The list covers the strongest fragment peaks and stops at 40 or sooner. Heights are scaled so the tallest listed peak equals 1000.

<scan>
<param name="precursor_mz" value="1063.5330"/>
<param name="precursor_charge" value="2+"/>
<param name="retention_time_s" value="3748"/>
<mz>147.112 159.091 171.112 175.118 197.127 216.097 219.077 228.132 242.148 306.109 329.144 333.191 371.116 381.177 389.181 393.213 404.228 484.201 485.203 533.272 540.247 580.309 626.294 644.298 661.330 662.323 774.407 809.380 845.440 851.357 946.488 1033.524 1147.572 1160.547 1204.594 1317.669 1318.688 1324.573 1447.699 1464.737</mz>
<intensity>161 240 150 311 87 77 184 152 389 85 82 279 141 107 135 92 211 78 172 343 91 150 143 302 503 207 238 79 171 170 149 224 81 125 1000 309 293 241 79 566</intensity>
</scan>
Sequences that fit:
1. GLAM(+15.99)SSVFIGNSTAIQEAWK (confidence 0.99)
Modified residues: oxidation on M4; Chemical formula: C94H148N24O30S; Calculated mass: 2125.0514 Da; Cleavages seen: 16 of 19; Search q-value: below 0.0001; Measured neutral mass: 2125.051 Da; Residues the ladder does not order: G1-L2, S5-V7
Assigned peaks: {"y1": 147.11, "Imm-W": 159.09, "b2": 171.11, "internal AM(+15.99)": 219.08, "b3": 242.15, "internal AM(+15.99)S": 306.11, "internal QEA": 329.14, "y2": 333.19, "b4": 389.18, "y3": 404.23, "y4": 533.27, "b7-18": 644.30, "y5": 661.33, "b7": 662.32, "y6": 774.41, "b8": 809.38, "y7": 845.44, "y8": 946.49, "y9": 1033.52, "y10": 1147.57, "y11": 1204.59, "y12": 1317.67, "b15-18": 1447.70, "y13": 1464.74}

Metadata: organism=Phaeodactylum tricornutum. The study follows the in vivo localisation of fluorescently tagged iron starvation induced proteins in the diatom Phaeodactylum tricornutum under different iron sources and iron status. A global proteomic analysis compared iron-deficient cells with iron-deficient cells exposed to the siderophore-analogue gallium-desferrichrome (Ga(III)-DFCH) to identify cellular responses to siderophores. Sample conditions: material: cells. The enzyme used for digestion was trypsin. The instrument was Q Exactive Plus.